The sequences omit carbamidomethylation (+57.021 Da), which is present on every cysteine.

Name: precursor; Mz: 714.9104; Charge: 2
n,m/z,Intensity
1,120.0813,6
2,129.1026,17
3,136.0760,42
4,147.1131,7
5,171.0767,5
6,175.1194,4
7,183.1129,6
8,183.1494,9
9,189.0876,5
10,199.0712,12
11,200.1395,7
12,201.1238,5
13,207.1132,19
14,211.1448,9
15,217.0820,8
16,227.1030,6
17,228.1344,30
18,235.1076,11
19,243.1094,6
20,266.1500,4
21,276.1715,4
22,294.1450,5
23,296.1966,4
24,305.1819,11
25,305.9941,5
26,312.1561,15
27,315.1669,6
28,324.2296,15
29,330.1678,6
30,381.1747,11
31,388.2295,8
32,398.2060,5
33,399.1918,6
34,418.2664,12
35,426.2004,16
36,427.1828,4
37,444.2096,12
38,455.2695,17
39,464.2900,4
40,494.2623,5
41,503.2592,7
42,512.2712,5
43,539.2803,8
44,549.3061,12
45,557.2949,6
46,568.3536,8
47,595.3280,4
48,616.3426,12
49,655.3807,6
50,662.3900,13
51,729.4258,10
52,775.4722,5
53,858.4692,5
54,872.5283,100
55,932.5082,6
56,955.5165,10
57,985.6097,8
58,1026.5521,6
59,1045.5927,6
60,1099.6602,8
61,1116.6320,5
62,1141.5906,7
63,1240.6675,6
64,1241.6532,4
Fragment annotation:
147.1131 → y1 +K
305.1819 → y3 +SA
418.2664 → y4 +L
549.3061 → y5 +M
662.3900 → y6 +L
775.4722 → y7 +I
872.5283 → y8 +P
985.6097 → y9 +I
1099.6602 → y10 +N
217.0820 → b2 +ES
330.1678 → b3 +L
444.2096 → b4 +N
557.2949 → b5 +I
129.1026 → y1-H2O
200.1395 → y2-H2O
201.1238 → y2-NH3
199.0712 → b2-H2O
312.1561 → b3-H2O
426.2004 → b4-H2O
427.1828 → b4-NH3
539.2803 → b5-H2O
189.0876 → a2
183.1494 → int IP-CO
211.1448 → int IP
228.1344 → int LN
315.1669 → int SLN
324.2296 → int IPI
455.2695 → int PILM
568.3536 → int PILML
655.3807 → int PILMLS
Best hit: ESLNIPILMLSAK, 99%
Monoisotopic mass: 1427.8058 Da; Error: +0.3 ppm; Matched intensity: 60%; Bond coverage: 10 of 12; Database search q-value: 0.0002; From protein: Stage 0 sporulation protein A homolog (CD630_36000, Q181K2); Location: 70-82; Measured neutral mass: 1427.806 Da
Probable co-eluting peptide: YALDYFKVDAPEILDNVR [z=3] - y1 175.1194, b2 235.1076, y3 388.2295, y4 503.2592, y5 616.3426, y6 729.4258, y7 858.4692, y8 955.5165, y9 1026.5521, y10 1141.5906

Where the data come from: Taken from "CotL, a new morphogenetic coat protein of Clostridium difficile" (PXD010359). Organism(s): Clostridioides difficile 630. Recorded for this sample: strain: 630; material: spores; extract: total spore proteins, urea 8 M. The enzyme used for digestion was trypsin. Instrument: Q Exactive HF, HCD.